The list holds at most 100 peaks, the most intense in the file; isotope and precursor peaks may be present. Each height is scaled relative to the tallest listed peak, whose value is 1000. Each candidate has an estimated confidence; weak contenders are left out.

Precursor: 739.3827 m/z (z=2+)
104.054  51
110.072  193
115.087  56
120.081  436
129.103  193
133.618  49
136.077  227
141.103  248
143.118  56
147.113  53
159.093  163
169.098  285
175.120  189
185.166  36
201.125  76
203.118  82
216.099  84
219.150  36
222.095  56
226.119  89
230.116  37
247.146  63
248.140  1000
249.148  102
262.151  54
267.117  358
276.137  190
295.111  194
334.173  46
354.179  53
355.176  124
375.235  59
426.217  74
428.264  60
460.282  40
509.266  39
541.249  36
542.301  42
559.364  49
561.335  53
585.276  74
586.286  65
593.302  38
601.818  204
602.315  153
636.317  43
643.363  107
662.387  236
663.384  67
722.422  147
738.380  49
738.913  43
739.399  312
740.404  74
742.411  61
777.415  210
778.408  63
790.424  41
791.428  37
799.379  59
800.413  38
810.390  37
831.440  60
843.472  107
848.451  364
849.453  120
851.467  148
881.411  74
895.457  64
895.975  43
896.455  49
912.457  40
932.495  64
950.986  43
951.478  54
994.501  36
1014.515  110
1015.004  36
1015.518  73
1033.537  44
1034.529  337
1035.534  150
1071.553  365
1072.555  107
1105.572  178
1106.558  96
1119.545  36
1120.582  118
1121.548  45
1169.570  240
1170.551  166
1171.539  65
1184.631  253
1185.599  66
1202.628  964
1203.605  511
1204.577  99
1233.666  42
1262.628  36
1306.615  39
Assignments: 175.120 y1+ +R | 262.151 y2+ +S | 375.235 y3+ +L | 561.335 y5+ +SV | 662.387 y6+ +T | 777.415 y7+ +D | 848.451 y8+ +A | 1034.529 y9+ +W | 1105.572 y10+ +A | 1202.628 y11+ +P | 601.818 y11++ | 276.137 b2+ +(+57.02)-AF | 831.440 y8-NH3+ | 509.266 y9-NH3++ | 1184.631 y11-H2O+ | 1185.599 y11-NH3+ | 593.302 y11-NH3++ | 355.176 b3-H2O+ | 426.217 b4-H2O+ | 248.140 a2+ | 141.103 PA-CO internal | 169.098 PA internal | 201.125 LS internal | 120.081 Imm-F | 159.093 Imm-W | 602.315 y11++ iso1 | 663.384 y6+ iso1 | 849.453 y8+ iso1 | 1035.534 y9+ iso1
Potential peptides:
  (+57.02)-AFPAWADTSVLSR | 65%
Neutral mass: 1476.751 Da

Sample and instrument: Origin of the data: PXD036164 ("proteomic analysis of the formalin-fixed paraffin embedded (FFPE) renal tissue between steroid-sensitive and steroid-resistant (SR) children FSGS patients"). The sample was obtained from Homo sapiens. Sample details: material: kidney biopsy, formalin-fixed paraffin-embedded; clinical group: focal segmental glomerulosclerosis (children). Digest: trypsin. Acquired on Q Exactive HF with HCD.